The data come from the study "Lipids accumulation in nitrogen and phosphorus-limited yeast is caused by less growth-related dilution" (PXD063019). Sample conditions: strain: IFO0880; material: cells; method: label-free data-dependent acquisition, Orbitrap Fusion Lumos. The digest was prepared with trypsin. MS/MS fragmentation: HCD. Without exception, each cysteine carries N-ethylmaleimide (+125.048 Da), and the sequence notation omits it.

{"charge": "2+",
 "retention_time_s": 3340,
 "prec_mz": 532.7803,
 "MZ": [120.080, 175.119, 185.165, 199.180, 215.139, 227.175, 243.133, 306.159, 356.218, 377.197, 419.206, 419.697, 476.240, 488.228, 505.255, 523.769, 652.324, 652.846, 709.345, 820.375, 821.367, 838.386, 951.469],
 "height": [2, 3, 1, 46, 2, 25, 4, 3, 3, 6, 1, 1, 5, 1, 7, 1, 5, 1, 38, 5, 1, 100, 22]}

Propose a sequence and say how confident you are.
#1 ILEGFQAMR	near certain, 99%

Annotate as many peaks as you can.
* 838.386 = y(7)+
* 199.180 = a(2)+
* 709.345 = y(6)+
* 227.175 = b(2)+
* 951.469 = y(8)+
* 505.255 = y(4)+
* 377.197 = y(3)+
* 652.324 = y(5)+
* 820.375 = y(7)-H2O+
* 476.240 = y(8)++
* 243.133 = internal-LE
* 175.119 = y(1)+
* 306.159 = y(2)+
* 356.218 = b(3)+
* 215.139 = internal-LE-CO
* 120.080 = imm. F
* 821.367 = y(7)-NH3+
* 419.697 = y(7)++
* 488.228 = y(4)-NH3+

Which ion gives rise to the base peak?
The signal at m/z 838.386 corresponds to y(7)+, namely the last 7 residues (EGFQAMR), charge 1+.

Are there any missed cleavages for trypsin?
Missed sites: 0.